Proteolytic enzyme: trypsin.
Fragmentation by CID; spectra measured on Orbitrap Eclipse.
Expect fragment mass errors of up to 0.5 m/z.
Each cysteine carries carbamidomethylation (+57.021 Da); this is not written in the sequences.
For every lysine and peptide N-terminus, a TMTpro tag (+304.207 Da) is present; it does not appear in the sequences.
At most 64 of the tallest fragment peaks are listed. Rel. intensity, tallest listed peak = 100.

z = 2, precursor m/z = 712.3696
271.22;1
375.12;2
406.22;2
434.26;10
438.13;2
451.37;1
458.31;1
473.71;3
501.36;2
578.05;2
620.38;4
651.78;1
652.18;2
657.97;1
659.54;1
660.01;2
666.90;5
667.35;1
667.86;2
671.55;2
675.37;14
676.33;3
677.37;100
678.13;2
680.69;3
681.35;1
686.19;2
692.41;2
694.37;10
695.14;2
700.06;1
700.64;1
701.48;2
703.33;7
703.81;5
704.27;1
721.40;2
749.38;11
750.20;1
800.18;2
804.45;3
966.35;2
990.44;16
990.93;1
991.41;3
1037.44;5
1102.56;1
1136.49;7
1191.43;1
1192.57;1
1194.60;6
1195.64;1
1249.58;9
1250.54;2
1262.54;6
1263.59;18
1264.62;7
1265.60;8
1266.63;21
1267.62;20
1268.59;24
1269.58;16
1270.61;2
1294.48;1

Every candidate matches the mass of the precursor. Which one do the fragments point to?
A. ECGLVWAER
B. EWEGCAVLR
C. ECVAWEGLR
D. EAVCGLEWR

B fits best. Looking at matched b and y ions, we get 6 for A, 11 for B, 5 for C and 4 for D.

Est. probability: 0.99
Fragment matches: {"y8+": 990.44, "y6+": 675.37, "b3+": 749.38, "b1+": 434.26, "b8+": 1249.58, "b7+": 1136.49, "p-H2O++": 703.33, "b6+": 1037.44, "b2+": 620.38, "y6+ 13C": 676.33, "y7+": 804.45, "b8+ 13C": 1250.54, "b3+ 13C": 750.20}